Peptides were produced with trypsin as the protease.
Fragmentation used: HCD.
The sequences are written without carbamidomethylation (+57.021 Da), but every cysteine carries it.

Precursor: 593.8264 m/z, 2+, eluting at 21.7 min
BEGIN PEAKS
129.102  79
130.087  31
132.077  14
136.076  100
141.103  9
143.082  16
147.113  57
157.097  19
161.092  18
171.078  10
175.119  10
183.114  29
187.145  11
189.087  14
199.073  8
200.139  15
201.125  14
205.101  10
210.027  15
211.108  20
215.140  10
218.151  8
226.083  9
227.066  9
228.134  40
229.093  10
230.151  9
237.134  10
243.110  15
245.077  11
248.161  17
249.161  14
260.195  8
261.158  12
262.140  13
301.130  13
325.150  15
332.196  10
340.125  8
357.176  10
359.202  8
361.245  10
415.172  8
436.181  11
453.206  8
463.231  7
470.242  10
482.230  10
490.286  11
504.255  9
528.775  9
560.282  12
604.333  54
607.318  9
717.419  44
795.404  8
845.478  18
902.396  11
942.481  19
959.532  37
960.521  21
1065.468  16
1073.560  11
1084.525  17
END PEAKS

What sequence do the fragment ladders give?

With m/z 593.8264 and charge 2+, the precursor has a neutral mass of 1185.638 Da.

The y ladder begins at 19.018 (water plus a proton) and is read from the C-terminus:
y1 147.113: +128.095 = K
y2 248.161: +101.048 = T
y3 361.245: +113.084 = L/I
y4 490.286: +129.041 = E
y5 604.333: +114.047 = N
y6 717.419: +113.086 = L/I
y7 845.478: +128.059 = Q
y8 959.532: +114.054 = N
y9 1073.560: +114.028 = N
Last y -> MH+ (whole peptide): 113.09 = L/I

b fragments, read from the N-terminus, starting with one proton (1.007):
b2 228.134: +227.127 = a gap, perhaps A + R, or L/I + N, or Q + V
b4 470.242: +242.108 = a gap, perhaps E + L/I, or N + Q

The matched peptide reads LNNQINELTK and has a calculated mass of 1185.635 Da. The ladders do not distinguish L from I.

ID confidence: 99%
Peak assignments:
y1-H2O	129.102
y1	147.113
y5	604.333
y6	717.419
b2	228.134
y8	959.532
y1-NH3	130.087
b2-NH3	211.108
y8-NH3	942.481
y7	845.478
y2	248.161
a2	200.139
b3-NH3	325.150
y9	1073.560
y4	490.286
int(INE)	357.176
y3	361.245
b4	470.242
y9-NH3++	528.775
y2-H2O	230.151
b4-NH3	453.206